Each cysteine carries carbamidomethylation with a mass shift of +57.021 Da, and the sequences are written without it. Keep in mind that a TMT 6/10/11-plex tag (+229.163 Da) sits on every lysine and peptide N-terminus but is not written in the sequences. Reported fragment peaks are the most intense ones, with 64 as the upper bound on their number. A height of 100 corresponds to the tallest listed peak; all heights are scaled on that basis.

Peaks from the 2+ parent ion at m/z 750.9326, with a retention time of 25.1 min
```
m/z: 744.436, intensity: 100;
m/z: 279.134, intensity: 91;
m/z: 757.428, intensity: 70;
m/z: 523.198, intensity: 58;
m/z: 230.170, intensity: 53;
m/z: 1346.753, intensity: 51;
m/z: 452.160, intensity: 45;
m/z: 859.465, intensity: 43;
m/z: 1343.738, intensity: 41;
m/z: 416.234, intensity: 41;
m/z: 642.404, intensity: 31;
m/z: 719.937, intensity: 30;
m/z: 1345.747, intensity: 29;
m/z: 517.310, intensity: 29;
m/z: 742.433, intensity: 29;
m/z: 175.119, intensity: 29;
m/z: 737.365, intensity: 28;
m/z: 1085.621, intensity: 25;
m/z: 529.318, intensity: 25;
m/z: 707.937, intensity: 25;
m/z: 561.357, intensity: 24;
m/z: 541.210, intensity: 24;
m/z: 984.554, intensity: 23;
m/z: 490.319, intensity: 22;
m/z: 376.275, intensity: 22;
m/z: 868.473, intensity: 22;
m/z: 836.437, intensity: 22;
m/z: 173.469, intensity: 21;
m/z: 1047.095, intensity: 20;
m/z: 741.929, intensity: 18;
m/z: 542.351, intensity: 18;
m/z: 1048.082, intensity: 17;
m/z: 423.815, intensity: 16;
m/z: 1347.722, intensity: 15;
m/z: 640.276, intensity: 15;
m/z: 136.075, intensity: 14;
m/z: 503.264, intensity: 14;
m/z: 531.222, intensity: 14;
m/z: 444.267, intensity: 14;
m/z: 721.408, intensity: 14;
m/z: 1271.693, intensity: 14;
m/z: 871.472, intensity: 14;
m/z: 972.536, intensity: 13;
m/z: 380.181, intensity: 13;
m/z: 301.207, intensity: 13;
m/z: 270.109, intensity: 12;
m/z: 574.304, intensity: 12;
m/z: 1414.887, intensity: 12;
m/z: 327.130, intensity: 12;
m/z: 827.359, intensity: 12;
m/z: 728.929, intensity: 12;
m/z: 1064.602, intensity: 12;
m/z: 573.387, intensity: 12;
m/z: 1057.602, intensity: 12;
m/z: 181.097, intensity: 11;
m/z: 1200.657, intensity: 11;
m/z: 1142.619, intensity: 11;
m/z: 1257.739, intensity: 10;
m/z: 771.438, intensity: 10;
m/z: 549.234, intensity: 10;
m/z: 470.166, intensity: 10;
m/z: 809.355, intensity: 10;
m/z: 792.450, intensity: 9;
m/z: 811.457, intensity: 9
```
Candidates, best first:
#1 ADLIN(+0.98)NLGTIAR (near certain, 99%)
Modifications: deamidation on N5
Theoretical neutral mass: 1499.8510 Da
Error: -0.3 ppm
Share of listed intensity explained: 37%
Source protein: Histidine kinase/HSP90-like ATPase domain-containing protein (CHLRE_09g386750v5, A8J1U1)
Position in protein: 91-102
Taxon: Chlamydomonas reinhardtii
Precursor neutral mass: 1499.851 Da
Order not shown by the fragments: G8-T9, I10-A11
Matched peaks:
```
m/z: 744.436, intensity: 100, id: y7;
m/z: 279.134, intensity: 91, id: none;
m/z: 757.428, intensity: 70, id: b5;
m/z: 523.198, intensity: 58, id: none;
m/z: 230.170, intensity: 53, id: intact tag;
m/z: 1346.753, intensity: 51, id: none;
m/z: 452.160, intensity: 45, id: none;
m/z: 859.465, intensity: 43, id: y8;
m/z: 1343.738, intensity: 41, id: none;
m/z: 416.234, intensity: 41, id: b2;
m/z: 642.404, intensity: 31, id: b4;
m/z: 719.937, intensity: 30, id: none;
m/z: 1345.747, intensity: 29, id: none;
m/z: 517.310, intensity: 29, id: y5;
m/z: 742.433, intensity: 29, id: precursor-H2O++ isotope;
m/z: 175.119, intensity: 29, id: y1;
m/z: 737.365, intensity: 28, id: none;
m/z: 1085.621, intensity: 25, id: y10;
m/z: 529.318, intensity: 25, id: b3;
m/z: 707.937, intensity: 25, id: none;
m/z: 561.357, intensity: 24, id: none;
m/z: 541.210, intensity: 24, id: none;
m/z: 984.554, intensity: 23, id: b7;
m/z: 490.319, intensity: 22, id: none;
m/z: 376.275, intensity: 22, id: none;
m/z: 868.473, intensity: 22, id: none;
m/z: 836.437, intensity: 22, id: none;
m/z: 173.469, intensity: 21, id: none;
m/z: 1047.095, intensity: 20, id: none;
m/z: 741.929, intensity: 18, id: precursor-H2O++;
m/z: 542.351, intensity: 18, id: none;
m/z: 1048.082, intensity: 17, id: none;
m/z: 423.815, intensity: 16, id: none;
m/z: 1347.722, intensity: 15, id: none;
m/z: 640.276, intensity: 15, id: none;
m/z: 136.075, intensity: 14, id: none;
m/z: 503.264, intensity: 14, id: none;
m/z: 531.222, intensity: 14, id: none;
m/z: 444.267, intensity: 14, id: none;
m/z: 721.408, intensity: 14, id: none;
m/z: 1271.693, intensity: 14, id: none;
m/z: 871.472, intensity: 14, id: b6;
m/z: 972.536, intensity: 13, id: none;
m/z: 380.181, intensity: 13, id: none;
m/z: 301.207, intensity: 13, id: b1;
m/z: 270.109, intensity: 12, id: none;
m/z: 574.304, intensity: 12, id: none;
m/z: 1414.887, intensity: 12, id: none;
m/z: 327.130, intensity: 12, id: none;
m/z: 827.359, intensity: 12, id: none;
m/z: 728.929, intensity: 12, id: none;
m/z: 1064.602, intensity: 12, id: none;
m/z: 573.387, intensity: 12, id: none;
m/z: 1057.602, intensity: 12, id: none;
m/z: 181.097, intensity: 11, id: none;
m/z: 1200.657, intensity: 11, id: y11;
m/z: 1142.619, intensity: 11, id: b9;
m/z: 1257.739, intensity: 10, id: none;
m/z: 771.438, intensity: 10, id: none;
m/z: 549.234, intensity: 10, id: none;
m/z: 470.166, intensity: 10, id: none;
m/z: 809.355, intensity: 10, id: none;
m/z: 792.450, intensity: 9, id: none;
m/z: 811.457, intensity: 9, id: none
```

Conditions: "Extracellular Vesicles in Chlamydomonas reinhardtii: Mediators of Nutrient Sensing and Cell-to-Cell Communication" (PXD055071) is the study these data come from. Biological source: Chlamydomonas reinhardtii. Experimental condition: material: extracellular vesicles from culture medium. Digestion: trypsin. Tandem mass spectra were obtained on Orbitrap Fusion by means of HCD fragmentation.